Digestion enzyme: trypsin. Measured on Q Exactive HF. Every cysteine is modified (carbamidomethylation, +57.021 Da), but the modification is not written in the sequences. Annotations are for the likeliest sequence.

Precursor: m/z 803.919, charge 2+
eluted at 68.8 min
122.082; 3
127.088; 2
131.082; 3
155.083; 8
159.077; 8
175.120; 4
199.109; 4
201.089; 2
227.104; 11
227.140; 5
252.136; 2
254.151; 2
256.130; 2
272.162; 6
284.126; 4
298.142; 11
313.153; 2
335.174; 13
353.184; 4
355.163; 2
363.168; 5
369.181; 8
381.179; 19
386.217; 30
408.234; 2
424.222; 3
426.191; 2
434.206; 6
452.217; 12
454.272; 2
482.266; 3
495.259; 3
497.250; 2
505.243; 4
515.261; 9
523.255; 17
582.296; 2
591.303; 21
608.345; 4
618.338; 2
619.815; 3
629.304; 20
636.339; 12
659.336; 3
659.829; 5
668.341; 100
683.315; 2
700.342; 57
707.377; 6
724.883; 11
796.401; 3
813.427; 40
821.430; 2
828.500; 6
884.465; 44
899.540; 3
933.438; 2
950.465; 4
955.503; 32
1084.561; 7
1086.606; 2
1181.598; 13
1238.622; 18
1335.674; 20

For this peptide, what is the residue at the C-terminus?
R, arginine.

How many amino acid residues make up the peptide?
It contains 16 residues.

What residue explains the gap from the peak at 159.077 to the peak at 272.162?
Here the gap is 113.085, a match for leucine or isoleucine (L/I) with its residue mass of 113.084.

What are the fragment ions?
127.088 internal PG-CO | 131.082 a2 | 155.083 internal PG | 159.077 b2 | 175.120 y1 | 199.109 internal PE-CO | 201.089 internal EA | 227.104 internal PE | 252.136 internal PGP | 254.151 b3-H2O | 272.162 b3 | 284.126 internal GPE | 298.142 internal PEA | 355.163 internal GPEA | 369.181 internal PEAA | 381.179 internal PGPE | 386.217 y3 | 452.217 internal PGPEA | 482.266 internal PEAAI | 497.250 y4-H2O | 515.261 y4 | 523.255 internal PGPEAA | 582.296 y11-H2O^2 | 591.303 y11^2 | 619.815 y12^2 | 629.304 y5 | 659.336 y13-H2O^2 | 659.829 y13-NH3^2 | 668.341 y13^2 | 683.315 y6-NH3 | 700.342 y6 | 724.883 y14^2 | 796.401 y7-NH3 | 813.427 y7 | 884.465 y8 | 955.503 y9 | 1181.598 y11 | 1238.622 y12 | 1335.674 y13

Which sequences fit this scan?
SALPGPEAAIANEPNR
Probability correct: 0.99

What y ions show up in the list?
y1, y3, y4, y5, y6, y7, y8, y9, y11, y12, y13 and y14.